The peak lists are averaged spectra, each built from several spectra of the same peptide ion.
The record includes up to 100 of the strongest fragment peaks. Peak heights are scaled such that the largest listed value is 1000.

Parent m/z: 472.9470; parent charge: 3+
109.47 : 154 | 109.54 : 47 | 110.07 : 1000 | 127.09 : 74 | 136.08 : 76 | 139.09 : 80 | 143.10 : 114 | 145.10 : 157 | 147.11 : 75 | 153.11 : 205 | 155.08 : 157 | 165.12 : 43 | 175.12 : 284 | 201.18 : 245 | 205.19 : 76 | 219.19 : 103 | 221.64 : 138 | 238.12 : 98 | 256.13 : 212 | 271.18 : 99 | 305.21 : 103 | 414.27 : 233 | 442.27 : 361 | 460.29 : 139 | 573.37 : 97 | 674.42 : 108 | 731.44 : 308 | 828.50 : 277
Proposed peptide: [+304.2054]-HFPGTLTAIR (prob. 99%)
Formula: C58[13C]7H105N18[15N]O16 | Explained intensity: 73% | Bond coverage: 7 of 9 | Protein: Soluble inorganic pyrophosphatase 6, chloroplastic (PPA6, Q9LXC9) | Stretches of unproven order: T7-I9
Peaks accounted for: imm(H) 110.07, int. PG-CO 127.09, int. PG 155.08, y1 175.12, b1^2 221.64, int. PGT-H2O 238.12, int. PGT 256.13, y2-NH3 271.18, intact tag 305.21, a1 414.27, b1 442.27, y4 460.29, y5 573.37, y6 674.42, y7 731.44, y8 828.50

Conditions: The sample was taken from Arabidopsis thaliana. Fragmented using HCD.